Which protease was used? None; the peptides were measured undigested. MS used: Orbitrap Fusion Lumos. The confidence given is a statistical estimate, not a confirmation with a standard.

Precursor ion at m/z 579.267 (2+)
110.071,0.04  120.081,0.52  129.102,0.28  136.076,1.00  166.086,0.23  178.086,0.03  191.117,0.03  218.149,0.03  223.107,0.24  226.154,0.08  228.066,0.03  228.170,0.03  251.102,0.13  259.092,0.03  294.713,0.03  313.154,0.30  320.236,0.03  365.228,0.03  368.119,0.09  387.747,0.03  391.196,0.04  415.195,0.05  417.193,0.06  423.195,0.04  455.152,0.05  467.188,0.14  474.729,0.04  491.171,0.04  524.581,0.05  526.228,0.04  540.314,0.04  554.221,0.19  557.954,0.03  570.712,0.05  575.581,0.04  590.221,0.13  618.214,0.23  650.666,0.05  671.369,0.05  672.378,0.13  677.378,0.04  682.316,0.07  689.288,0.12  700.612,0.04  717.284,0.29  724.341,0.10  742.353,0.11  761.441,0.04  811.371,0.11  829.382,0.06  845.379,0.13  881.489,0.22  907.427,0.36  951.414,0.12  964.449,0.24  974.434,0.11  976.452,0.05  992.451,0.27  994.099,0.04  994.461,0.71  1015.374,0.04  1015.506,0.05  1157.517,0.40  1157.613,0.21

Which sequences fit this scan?
YSDDHVKFF
Estimated probability: 0.99

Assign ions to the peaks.
Imm-Y 136.076
y8 994.461
Imm-F 120.081
y7 907.427
y2 313.154
b6 717.284
b8 992.451
a8 964.449
a2 223.107
b5 618.214
y1 166.086
internal-DDHV 467.188
b7 845.379
a5 590.221
b2 251.102
a6 689.288
b8-H2O 974.434
internal-DDH 368.119
internal-SDDH 455.152
y8-H2O 976.452
y5 677.378
Imm-H 110.071
b7++ 423.195
y4 540.314
internal-HVK 365.228
internal-VK 228.170

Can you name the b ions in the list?
b2, b5, b6, b7 and b8.

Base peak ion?
The signal at m/z 136.076 corresponds to Imm-Y, namely the immonium ion of tyrosine.